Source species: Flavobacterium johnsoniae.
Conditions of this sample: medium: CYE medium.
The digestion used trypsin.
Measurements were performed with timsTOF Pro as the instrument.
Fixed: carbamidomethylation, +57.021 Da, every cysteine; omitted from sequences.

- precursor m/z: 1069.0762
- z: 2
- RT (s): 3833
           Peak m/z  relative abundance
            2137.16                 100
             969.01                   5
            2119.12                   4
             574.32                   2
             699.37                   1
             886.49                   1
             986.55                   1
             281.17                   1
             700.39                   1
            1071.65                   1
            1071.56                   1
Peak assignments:
574.32	y6
986.55	y10
700.39	b7
886.49	b9
2137.16	precursor
Call: LSPSLTTVSQHGIEIGEVAAK
Conf.: probable
Mods: none
Chemical formula: C93H157N25O32
Mass error: -2.2 ppm
Backbone bonds with an ion: 4 of 20
Order taken from the database: L1-T7, V8-S9, Q10-H11, G12-I15, G16-K21